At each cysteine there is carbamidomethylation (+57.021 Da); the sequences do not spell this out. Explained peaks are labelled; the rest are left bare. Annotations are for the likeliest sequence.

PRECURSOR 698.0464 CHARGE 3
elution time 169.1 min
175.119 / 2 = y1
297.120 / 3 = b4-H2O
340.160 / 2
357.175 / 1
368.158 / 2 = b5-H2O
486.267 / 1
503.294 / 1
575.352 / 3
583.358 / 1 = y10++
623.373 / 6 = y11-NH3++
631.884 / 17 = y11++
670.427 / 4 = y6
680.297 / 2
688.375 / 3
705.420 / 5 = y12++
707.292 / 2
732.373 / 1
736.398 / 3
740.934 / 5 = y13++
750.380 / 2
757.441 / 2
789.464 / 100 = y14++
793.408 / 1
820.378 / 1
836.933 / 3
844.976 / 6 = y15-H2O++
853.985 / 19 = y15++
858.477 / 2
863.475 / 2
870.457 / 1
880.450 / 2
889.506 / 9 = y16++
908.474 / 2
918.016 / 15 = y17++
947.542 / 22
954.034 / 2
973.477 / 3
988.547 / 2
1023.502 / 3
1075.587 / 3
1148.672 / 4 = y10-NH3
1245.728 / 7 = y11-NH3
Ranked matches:
1. EGAGAEPAFPPLREPATILR [0.99]
Modifications: none
Elemental formula: C94H150N26O28
Calculated monoisotopic mass: 2091.1113 Da
Cleavages seen: 10 of 19
Residues the ladder does not order: E1-A3, P11-E14, P15-L19

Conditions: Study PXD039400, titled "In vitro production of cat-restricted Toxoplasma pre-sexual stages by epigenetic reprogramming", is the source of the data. Species listed for the study: Homo sapiens and Toxoplasma gondii RH. Experimental condition: strain: RH AP2XII-1 mAID / AP2XI-2 mAID; material: infected human foreskin fibroblast cells; genotype: AP2XII-1 and AP2XI-2 conditional double knockdown (auxin-inducible degron); treatment: indole-3-acetic acid (AP2 depletion); time: 48 h; medium: DMEM with 10% fetal bovine serum. Digestion of the proteins employed trypsin. Spectra from Q Exactive HF.